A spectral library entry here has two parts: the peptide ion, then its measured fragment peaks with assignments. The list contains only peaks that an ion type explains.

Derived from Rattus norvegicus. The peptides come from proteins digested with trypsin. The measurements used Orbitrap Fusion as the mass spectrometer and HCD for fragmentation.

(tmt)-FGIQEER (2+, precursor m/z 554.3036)
158.09  24 (y1-NH3)
175.12  100 (y1)
230.17  74 (tag ion)
287.14  16 (y2-NH3)
304.16  97 (y2)
349.24  18 (a1)
377.24  22 (b1)
434.26  68 (b2)
519.35  39 (a3)
544.24  9 (y4-NH3)
547.35  81 (b3)
561.26  9 (y4)
647.41  15 (a4)
674.35  8 (y5)
675.40  65 (b4)
731.37  38 (y6)
776.45  25 (a5)
804.45  55 (b5)
905.49  11 (a6)
933.49  10 (b6)
Certainty: near certain

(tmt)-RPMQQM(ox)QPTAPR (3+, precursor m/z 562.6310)
158.09  4 (y1-NH3)
175.12  12 (y1)
230.17  9 (tag ion)
255.14  22 (y2-NH3)
271.16  6 (y5 2+)
272.17  19 (y2)
299.17  3 (b3-NH3 2+)
307.68  3 (b3 2+)
326.18  5 (y3-NH3)
343.21  4 (y3)
363.20  4 (b4-NH3 2+)
371.72  5 (b4 2+)
427.23  4 (y4-NH3)
435.74  14 (b5 2+)
541.30  100 (prec-CH4SO 3+)
573.29  9 (b7 2+)
597.34  10 (b3-NH3)
621.81  3 (b8 2+)
652.34  6 (y6-NH3)
669.36  8 (y6)
725.40  4 (b4-NH3)
752.40  9 (y7-CH4SO)
853.45  4 (b5-NH3)
880.46  4 (y8-CH4SO)
1081.57  4 (b7-CH4SO)
1236.61  5 (y11-CH4SO)
Certainty: near certain

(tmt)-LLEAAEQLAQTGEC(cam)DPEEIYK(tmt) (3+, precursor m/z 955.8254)
133.04  4 (imm(C(cam)))
159.08  6 (internal TG)
185.09  5 (internal DP-CO)
187.07  9 (internal GE)
199.11  18 (internal PE-CO)
200.10  6 (internal AQ)
201.09  11 (internal EA)
212.10  7 (internal QT-H2O)
213.09  9 (internal DP)
227.10  21 (internal PE)
230.11  5 (internal QT)
230.17  46 (tag ion)
240.10  13 (internal EQ-H2O)
258.11  7 (internal EQ)
259.09  4 (internal EE)
276.06  10 (internal C(cam)D)
288.12  6 (internal TGE)
315.26  11 (a1)
342.13  5 (internal DPE)
343.25  31 (b1)
356.15  32 (internal PEE)
376.28  61 (y1)
428.34  4 (a2)
456.34  28 (b2)
469.23  7 (internal PEEI)
471.17  5 (internal DPEE)
495.28  4 (y6-H2O 2+)
539.34  96 (y2)
557.39  8 (a3)
585.38  75 (b3)
628.42  6 (a4)
652.42  37 (y3)
656.42  89 (b4)
699.46  9 (a5)
727.46  98 (b5)
763.45  5 (y4-H2O)
781.47  25 (y4)
828.50  10 (a6)
856.50  81 (b6)
892.50  5 (y5-H2O)
910.51  11 (y5)
966.55  5 (b7-H2O)
984.56  100 (b7)
1007.56  82 (y6)
1069.65  6 (a8)
1097.64  30 (b8)
1122.59  11 (y7)
1168.68  16 (b9)
1282.62  7 (y8)
1468.69  6 (y10)
Certainty: near certain

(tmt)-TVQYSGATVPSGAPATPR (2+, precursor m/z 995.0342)
136.08  8 (imm(Y))
141.10  9 (internal AP-CO)
158.09  8 (y1-NH3)
169.10  17 (internal AP)
173.09  11 (internal AT)
175.12  14 (y1)
199.11  7 (internal TP)
224.10  10 (internal PSG-H2O)
230.17  100 (tag ion)
242.11  18 (internal PSG)
255.15  58 (y2-NH3)
270.14  10 (internal PAT)
272.17  31 (y2)
303.22  45 (a1)
313.15  33 (internal PSGA)
331.22  84 (b1)
356.19  14 (y3-NH3)
402.29  26 (a2)
430.29  75 (b2)
524.28  12 (y5-NH3)
530.35  11 (a3)
541.31  21 (y5)
558.35  63 (b3)
693.41  20 (a4)
721.41  25 (b4)
808.44  11 (b5)
853.46  38 (y9)
865.46  21 (b6)
908.51  11 (a7)
936.50  18 (b7)
1009.55  14 (a8)
1019.53  20 (b8-H2O)
1037.55  25 (b8)
1053.56  12 (y11)
1136.62  11 (b9)
1268.66  24 (y14)
Certainty: near certain

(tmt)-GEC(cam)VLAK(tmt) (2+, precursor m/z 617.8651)
230.17  100 (tag ion)
232.11  5 (internal C(cam)V-CO)
259.20  5 (a1)
260.11  4 (internal C(cam)V)
287.19  16 (b1)
290.08  4 (internal EC(cam))
373.19  3 (internal C(cam)VL)
376.28  52 (y1)
388.24  22 (a2)
389.15  3 (internal EC(cam)V)
416.23  36 (b2)
447.31  53 (y2)
548.27  32 (a3)
560.40  44 (y3)
576.27  77 (b3)
608.86  4 (prec-H2O 2+)
647.34  62 (a4)
659.47  16 (y4)
675.33  79 (b4)
760.42  18 (a5)
788.42  74 (b5)
819.50  18 (y5)
831.46  5 (a6)
859.45  35 (b6)
948.54  8 (y6)
Certainty: near certain

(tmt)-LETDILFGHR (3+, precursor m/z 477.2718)
120.08  13 (imm(F))
156.59  1 (y2 2+)
158.09  3 (y1-NH3)
167.09  2 (internal GH-CO)
175.12  17 (y1)
195.09  7 (internal GH)
230.17  13 (tag ion)
258.64  2 (y4 2+)
295.15  5 (y2-NH3)
312.18  3 (y2)
315.26  6 (a1)
342.16  4 (internal FGH)
343.25  15 (b1)
352.17  5 (y3-NH3)
369.20  19 (y3)
444.30  4 (a2)
472.30  14 (b2)
499.24  5 (y4-NH3)
516.27  38 (y4)
545.35  2 (a3)
555.33  5 (b3-H2O)
573.35  7 (b3)
612.33  2 (y5-NH3)
629.35  16 (y5)
670.36  3 (b4-H2O)
688.37  100 (b4)
742.44  2 (y6)
773.46  4 (a5)
801.46  10 (b5)
914.54  1 (b6)
Certainty: near certain